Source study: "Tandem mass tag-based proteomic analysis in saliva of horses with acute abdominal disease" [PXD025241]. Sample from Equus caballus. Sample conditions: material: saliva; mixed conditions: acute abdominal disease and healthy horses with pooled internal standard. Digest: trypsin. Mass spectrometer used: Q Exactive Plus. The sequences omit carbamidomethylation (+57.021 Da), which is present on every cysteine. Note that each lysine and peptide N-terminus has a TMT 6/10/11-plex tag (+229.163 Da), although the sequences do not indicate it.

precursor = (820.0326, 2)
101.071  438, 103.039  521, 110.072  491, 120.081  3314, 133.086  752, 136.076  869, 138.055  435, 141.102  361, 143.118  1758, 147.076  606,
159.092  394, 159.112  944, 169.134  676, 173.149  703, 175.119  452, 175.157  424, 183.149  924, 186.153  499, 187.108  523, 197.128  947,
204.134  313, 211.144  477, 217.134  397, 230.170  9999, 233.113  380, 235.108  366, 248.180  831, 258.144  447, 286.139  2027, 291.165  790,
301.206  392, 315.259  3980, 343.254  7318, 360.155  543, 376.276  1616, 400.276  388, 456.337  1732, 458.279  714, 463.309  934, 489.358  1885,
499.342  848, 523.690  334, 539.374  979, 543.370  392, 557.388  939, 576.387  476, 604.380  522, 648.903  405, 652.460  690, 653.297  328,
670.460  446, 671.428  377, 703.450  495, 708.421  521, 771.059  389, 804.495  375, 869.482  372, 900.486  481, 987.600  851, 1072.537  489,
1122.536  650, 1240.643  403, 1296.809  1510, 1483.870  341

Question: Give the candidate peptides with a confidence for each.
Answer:
1. LPVIGQVVDLK (99%)

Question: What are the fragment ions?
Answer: immonium Q at 101.071 | whole tag at 230.170 | a1 at 315.259 | b1 at 343.254 | y1 at 376.276 | y2 at 489.358 | b3 at 539.374 | y3 at 604.380 | y10²⁺ at 648.903 | b4 at 652.460 | y4 at 703.450 | y7 at 987.600 | y10 at 1296.809

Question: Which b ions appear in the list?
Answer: b1, b3 and b4.

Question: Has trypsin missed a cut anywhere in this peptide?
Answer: No site was missed.